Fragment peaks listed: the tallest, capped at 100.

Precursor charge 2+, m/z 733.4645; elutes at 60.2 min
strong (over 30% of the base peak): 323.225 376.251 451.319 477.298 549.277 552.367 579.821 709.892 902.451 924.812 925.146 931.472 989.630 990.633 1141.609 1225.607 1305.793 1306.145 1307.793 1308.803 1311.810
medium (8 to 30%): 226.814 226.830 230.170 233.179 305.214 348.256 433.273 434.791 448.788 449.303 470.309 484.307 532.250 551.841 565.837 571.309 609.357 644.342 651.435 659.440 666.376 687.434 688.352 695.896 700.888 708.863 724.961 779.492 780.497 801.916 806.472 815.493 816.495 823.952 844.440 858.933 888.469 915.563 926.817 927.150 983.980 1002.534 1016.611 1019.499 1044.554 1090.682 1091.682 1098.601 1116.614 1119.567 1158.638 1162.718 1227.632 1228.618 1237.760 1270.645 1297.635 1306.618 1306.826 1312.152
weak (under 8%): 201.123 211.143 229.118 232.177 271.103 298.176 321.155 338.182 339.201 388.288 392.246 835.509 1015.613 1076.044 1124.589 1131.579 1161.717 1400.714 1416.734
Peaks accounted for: 451.319: y1 +K[+304.2071], 552.367: y2 +T, 651.435: y3 +V, 779.492: y5 +GA, 989.630: y7 +PL, 1090.682: y8 +T, 376.251: b1 +[+304.2071]-A, 477.298: b2 +T, 687.434: b4 +PL, 815.493: b6 +GA, 1015.613: b8 +VT, 348.256: a1, 449.303: a2, 659.440: a4, 305.214: cleaved tag, 780.497: y5 13C
Match: [+304.2071]-ATPLGAVTK[+304.2071] - very high, 99%
Calculated mass: 1464.9161 Da
Mass error: -1.1 ppm
Explained intensity: 22%
Backbone bonds with an ion: 6 of 8
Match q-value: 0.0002
Neutral mass: 1464.914 Da
Stretches of unproven order: P3-L4, G5-A6

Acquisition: Enzyme: trypsin. The instrument used was Orbitrap Fusion Lumos.